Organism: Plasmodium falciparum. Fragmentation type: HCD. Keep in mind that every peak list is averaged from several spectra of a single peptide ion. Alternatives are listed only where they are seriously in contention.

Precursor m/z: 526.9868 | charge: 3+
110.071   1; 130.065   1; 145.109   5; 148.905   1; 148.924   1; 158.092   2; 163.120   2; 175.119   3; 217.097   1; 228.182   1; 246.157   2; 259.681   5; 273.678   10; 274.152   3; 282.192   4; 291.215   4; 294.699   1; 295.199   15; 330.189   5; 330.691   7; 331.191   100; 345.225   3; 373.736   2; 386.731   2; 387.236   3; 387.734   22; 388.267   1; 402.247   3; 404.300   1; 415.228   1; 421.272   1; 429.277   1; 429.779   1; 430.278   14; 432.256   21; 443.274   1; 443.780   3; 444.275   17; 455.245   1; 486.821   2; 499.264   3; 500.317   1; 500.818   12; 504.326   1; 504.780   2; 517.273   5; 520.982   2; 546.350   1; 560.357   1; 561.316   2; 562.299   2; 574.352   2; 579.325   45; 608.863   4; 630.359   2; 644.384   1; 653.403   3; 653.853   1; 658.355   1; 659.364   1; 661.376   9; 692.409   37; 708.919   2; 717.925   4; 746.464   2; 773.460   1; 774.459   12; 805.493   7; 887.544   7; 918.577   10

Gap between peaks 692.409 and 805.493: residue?
The match is leucine or isoleucine (L/I): gap 113.084, residue mass 113.084.

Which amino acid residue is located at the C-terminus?
The residue is arginine (R).

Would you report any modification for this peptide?
Yes, the peptide has an iTRAQ 4-plex tag on the N-terminus and an iTRAQ 4-plex tag on K2.

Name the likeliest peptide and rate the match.
- [iTRAQ4plex]-EK[iTRAQ4plex]DLILFSAVR [high]

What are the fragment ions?
tag ion: 145.109
y1-NH3: 158.092
y1: 175.119
a1: 246.157
b2++: 273.678
b1: 274.152
b3++: 331.191
y3: 345.225
b4++: 387.734
y4-NH3: 415.228
y4: 432.256
b5++: 444.275
b6++: 500.818
p-H2O+++: 520.982
b2: 546.350
y5-H2O: 561.316
y5-NH3: 562.299
b7++: 574.352
y5: 579.325
b8-H2O++: 608.863
b9-H2O++: 644.384
b3: 661.376
y6: 692.409
a4: 746.464
b4: 774.459
y7: 805.493
b5: 887.544
y8: 918.577

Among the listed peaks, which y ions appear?
y1, y3, y4, y5, y6, y7 and y8.

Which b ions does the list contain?
b1, b2, b3, b4, b5, b6 and b7.

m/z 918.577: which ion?
What appears at m/z 918.577 is y8, namely the last 8 residues (LILFSAVR), charge 1+.